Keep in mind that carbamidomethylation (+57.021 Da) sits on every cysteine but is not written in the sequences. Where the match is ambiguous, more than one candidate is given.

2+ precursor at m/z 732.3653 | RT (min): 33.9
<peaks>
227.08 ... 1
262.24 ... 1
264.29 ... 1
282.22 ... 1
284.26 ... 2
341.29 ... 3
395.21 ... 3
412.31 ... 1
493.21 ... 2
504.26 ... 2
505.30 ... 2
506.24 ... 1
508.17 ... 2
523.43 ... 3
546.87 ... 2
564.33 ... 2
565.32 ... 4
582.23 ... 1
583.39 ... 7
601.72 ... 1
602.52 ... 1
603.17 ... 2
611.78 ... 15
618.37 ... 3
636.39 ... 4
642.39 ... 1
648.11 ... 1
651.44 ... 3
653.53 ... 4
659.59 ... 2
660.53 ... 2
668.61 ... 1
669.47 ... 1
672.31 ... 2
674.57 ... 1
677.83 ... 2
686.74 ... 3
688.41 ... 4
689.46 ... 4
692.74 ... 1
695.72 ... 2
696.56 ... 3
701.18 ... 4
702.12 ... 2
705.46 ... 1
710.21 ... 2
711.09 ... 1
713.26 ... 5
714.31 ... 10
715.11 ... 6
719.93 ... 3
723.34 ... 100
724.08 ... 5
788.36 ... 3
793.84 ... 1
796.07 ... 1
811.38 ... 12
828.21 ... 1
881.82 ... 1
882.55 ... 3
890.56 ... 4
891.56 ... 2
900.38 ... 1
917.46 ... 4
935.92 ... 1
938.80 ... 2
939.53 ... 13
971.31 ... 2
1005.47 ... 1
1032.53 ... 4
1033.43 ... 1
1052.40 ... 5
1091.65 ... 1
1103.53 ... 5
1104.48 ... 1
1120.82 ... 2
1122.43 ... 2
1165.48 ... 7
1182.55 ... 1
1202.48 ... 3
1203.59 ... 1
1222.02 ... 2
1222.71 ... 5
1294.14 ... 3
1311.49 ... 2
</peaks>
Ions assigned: 395.21: y3; 523.43: y4; 651.44: y5; 811.38: y6; 882.55: y7; 939.53: y8; 583.39: y10++; 1222.71: y11; 611.78: y11++; 653.53: b7; 505.30: y4-H2O; 564.33: b6-H2O; 565.32: b6-NH3; 636.39: b7-NH3; 1052.40: b10-NH3; 723.34: p-H2O++
Suggested sequence: QLGPEGACQQLEK[Label:13C(6)], 99%
Error: -1.4 ppm; Matched intensity: 54%; Neutral mass: 1462.716 Da

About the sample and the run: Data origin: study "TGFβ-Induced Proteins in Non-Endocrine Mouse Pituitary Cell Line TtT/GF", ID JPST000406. Sample organism: Mus musculus. The study asks which proteins are induced by TGFβ in the mouse pituitary cell line TtT/GF, which has folliculostellate and pericyte-like properties. SILAC was used: vehicle-treated cells in light medium were mixed with heavy-labelled cells treated with TGFβ or with the TGFβ receptor I inhibitor SB431542, in three experiments, with fractionated samples measured twice. The sample: strain: TtT/GF; material: cultured cells; silac mix: vehicle (light) and SB431542 TGFβ receptor I inhibitor (heavy); fraction: fraction 4. Digestion: trypsin. Source instrument: LTQ Orbitrap. Fragment tolerance: 0.5 m/z.